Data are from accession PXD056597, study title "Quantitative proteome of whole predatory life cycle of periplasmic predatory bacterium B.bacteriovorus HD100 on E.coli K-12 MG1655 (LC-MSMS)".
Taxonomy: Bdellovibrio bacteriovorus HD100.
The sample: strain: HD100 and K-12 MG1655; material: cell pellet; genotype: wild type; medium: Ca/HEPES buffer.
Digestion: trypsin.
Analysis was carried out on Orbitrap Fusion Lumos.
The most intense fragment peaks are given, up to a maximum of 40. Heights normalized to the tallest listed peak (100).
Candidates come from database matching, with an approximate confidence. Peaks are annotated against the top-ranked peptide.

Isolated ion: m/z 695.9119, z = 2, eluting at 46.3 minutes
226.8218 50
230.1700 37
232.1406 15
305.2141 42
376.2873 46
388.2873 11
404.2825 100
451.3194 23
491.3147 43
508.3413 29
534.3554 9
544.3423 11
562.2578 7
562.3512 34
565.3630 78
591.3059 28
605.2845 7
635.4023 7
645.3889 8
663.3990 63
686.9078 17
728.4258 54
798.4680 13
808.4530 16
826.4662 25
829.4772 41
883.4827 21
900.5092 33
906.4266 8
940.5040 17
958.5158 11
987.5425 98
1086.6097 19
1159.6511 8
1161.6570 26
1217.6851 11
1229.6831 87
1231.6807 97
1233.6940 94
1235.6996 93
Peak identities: 451.32 -> y1, 508.34 -> y2, 565.36 -> y3, 728.43 -> y4, 829.48 -> y5, 900.51 -> y6, 987.54 -> y7, 404.28 -> b1, 491.31 -> b2, 562.35 -> b3, 663.40 -> b4, 826.47 -> b5, 883.48 -> b6, 940.50 -> b7, 544.34 -> b3-H2O, 645.39 -> b4-H2O, 808.45 -> b5-H2O, 376.29 -> a1, 534.36 -> a3, 635.40 -> a4, 798.47 -> a5, 686.91 -> prec-H2O++, 305.21 -> cleaved tag
Sequence: [TMTpro]-VSATYGGK[TMTpro]
Confidence: very high
Formula: C50[13C]14H105N11[15N]4O18; Calculated monoisotopic mass: 1389.8113 Da; Share of listed intensity explained: 58%; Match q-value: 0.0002